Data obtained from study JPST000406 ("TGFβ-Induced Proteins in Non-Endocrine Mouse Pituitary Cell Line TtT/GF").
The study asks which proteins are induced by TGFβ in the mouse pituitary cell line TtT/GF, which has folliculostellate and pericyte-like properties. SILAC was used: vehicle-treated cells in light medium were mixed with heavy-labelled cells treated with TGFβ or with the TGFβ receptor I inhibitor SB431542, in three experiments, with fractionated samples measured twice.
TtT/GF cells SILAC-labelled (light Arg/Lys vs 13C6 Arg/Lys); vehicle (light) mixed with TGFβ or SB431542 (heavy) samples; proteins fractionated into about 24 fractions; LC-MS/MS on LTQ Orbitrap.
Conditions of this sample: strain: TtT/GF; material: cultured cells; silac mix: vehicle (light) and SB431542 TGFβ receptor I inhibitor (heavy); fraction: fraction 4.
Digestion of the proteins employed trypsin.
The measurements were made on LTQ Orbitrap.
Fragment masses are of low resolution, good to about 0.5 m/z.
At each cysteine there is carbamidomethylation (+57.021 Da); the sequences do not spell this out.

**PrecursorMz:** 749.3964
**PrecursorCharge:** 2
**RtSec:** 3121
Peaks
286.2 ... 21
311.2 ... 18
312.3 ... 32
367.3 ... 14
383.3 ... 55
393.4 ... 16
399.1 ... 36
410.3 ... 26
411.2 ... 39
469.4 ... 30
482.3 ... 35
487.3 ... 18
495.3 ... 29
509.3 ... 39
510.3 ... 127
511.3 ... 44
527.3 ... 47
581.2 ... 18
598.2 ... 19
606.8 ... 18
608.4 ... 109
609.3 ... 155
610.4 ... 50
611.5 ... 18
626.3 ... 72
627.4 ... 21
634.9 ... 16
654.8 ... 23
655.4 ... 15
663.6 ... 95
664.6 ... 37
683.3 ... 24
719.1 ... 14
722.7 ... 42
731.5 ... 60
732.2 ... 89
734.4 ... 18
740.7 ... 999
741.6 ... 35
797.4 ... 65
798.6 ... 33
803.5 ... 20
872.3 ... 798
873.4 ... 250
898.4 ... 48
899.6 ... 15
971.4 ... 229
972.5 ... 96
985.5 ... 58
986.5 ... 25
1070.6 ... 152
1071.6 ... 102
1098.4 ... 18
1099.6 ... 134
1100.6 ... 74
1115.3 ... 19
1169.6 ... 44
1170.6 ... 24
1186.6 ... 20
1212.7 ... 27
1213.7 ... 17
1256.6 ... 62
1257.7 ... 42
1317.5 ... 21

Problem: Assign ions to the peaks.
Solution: 872.3: y7; 971.4: y8 +V; 1070.6: y9 +V; 1169.6: y10 +V; 1256.6: y11 +S; 527.3: b5; 626.3: b6 +V; 311.2: b3-H2O; 410.3: b4-H2O; 509.3: b5-H2O; 510.3: b5-NH3; 608.4: b6-H2O; 609.3: b6-NH3; 740.7: p-H2O^2; 511.3: b5-NH3+i; 610.4: b6-NH3+i; 627.4: b6+i; 873.4: y7+i; 972.5: y8+i; 1071.6: y9+i; 1170.6: y10+i; 1257.7: y11+i

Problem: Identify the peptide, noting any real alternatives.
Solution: QLSVVVPSYNEEK[+6.0201]
Est. probability: 0.99

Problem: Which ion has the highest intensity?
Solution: At m/z 740.7 the ion is p-H2O^2, which denotes the whole peptide after loss of water.

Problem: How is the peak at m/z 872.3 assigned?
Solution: The ion observed at m/z 872.3 is y7. It represents the last 7 residues (PSYNEEK), charge 1+.

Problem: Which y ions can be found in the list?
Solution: y7, y8, y9, y10 and y11.

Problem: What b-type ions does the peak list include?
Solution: b5 and b6.